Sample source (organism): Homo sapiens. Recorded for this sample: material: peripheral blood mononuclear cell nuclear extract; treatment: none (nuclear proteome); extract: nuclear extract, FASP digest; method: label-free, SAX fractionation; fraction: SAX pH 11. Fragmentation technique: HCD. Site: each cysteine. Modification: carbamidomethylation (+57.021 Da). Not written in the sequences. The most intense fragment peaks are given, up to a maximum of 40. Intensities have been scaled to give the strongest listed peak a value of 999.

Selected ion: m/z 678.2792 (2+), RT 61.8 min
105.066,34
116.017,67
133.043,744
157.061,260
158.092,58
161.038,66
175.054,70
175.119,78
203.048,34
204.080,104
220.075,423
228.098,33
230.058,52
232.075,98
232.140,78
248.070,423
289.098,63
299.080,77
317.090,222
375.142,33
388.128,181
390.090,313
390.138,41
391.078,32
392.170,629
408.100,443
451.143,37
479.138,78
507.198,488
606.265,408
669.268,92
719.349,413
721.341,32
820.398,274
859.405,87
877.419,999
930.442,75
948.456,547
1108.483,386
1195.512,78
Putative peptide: CSCAGTLVDCGR (prob. 0.99)
PTMs: only the fixed ones | Chemical formula: C50H86N18O20S3 | Calculated monoisotopic mass: 1354.5428 Da | Share of listed intensity explained: 87% | Cleavages seen: 11 of 11 | Taxon: Homo sapiens | Measured neutral mass: 1354.544 Da | Residues the ladder does not order: none
Ions assigned: 175.119: y(1), 232.140: y(2), 392.170: y(3), 507.198: y(4), 606.265: y(5), 719.349: y(6), 820.398: y(7), 877.419: y(8), 948.456: y(9), 1108.483: y(10), 1195.512: y(11), 248.070: b(2), 408.100: b(3), 479.138: b(4), 158.092: y(1)-NH3, 375.142: y(3)-NH3, 859.405: y(8)-H2O, 930.442: y(9)-H2O, 230.058: b(2)-H2O, 390.090: b(3)-H2O, 133.043: a(1), 220.075: a(2), 451.143: a(4), 669.268: precursor-H2O^2+, 204.080: internal-CA-CO, 232.075: internal-CA, 289.098: internal-CAG